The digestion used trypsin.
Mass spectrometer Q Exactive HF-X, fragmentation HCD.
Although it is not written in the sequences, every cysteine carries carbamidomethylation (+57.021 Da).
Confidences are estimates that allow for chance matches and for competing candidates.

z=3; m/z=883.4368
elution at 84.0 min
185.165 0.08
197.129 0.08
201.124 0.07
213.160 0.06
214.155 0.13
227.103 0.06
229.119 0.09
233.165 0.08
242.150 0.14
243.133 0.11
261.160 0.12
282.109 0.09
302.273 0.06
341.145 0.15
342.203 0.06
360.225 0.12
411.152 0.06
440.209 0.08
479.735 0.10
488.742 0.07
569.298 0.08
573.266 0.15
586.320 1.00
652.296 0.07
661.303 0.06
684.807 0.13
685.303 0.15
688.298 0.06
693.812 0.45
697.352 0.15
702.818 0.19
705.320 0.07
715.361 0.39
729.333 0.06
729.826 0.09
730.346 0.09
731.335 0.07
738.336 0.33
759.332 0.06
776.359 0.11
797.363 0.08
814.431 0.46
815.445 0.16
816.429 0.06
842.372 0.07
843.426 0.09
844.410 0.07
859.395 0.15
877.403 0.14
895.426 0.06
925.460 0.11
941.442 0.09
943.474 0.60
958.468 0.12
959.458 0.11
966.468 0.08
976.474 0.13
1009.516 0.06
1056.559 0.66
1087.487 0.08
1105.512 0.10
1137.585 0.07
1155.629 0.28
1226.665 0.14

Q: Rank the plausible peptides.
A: QLSNFDATVEDTTAVLEVEPENVK (prob. 0.99)

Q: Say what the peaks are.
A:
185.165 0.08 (internal-VL-CO)
197.129 0.08 (none)
201.124 0.07 (internal-LS)
213.160 0.06 (internal-VL)
214.155 0.13 (a2+)
227.103 0.06 (internal-EP)
229.119 0.09 (internal-VE)
233.165 0.08 (none)
242.150 0.14 (b2+)
243.133 0.11 (internal-LE)
261.160 0.12 (none)
282.109 0.09 (none)
302.273 0.06 (none)
341.145 0.15 (internal-PEN)
342.203 0.06 (internal-VLE)
360.225 0.12 (y3+)
411.152 0.06 (none)
440.209 0.08 (none)
479.735 0.10 (none)
488.742 0.07 (none)
569.298 0.08 (y5-NH3+)
573.266 0.15 (b5-NH3+)
586.320 1.00 (y5+)
652.296 0.07 (none)
661.303 0.06 (none)
684.807 0.13 (none)
685.303 0.15 (none)
688.298 0.06 (b6-NH3+)
693.812 0.45 (none)
697.352 0.15 (y6-H2O+)
702.818 0.19 (none)
705.320 0.07 (b6+)
715.361 0.39 (y6+)
729.333 0.06 (none)
729.826 0.09 (none)
730.346 0.09 (none)
731.335 0.07 (none)
738.336 0.33 (none)
759.332 0.06 (b7-NH3+)
776.359 0.11 (b7+)
797.363 0.08 (none)
814.431 0.46 (y7+)
815.445 0.16 (none)
816.429 0.06 (none)
842.372 0.07 (none)
843.426 0.09 (none)
844.410 0.07 (none)
859.395 0.15 (b8-H2O+)
877.403 0.14 (b8+)
895.426 0.06 (none)
925.460 0.11 (y8-H2O+)
941.442 0.09 (none)
943.474 0.60 (y8+)
958.468 0.12 (b9-H2O+)
959.458 0.11 (b9-NH3+)
966.468 0.08 (none)
976.474 0.13 (b9+)
1009.516 0.06 (none)
1056.559 0.66 (y9+)
1087.487 0.08 (none)
1105.512 0.10 (b10+)
1137.585 0.07 (none)
1155.629 0.28 (y10+)
1226.665 0.14 (y11+)

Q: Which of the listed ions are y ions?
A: y3, y5, y6, y7, y8, y9, y10 and y11.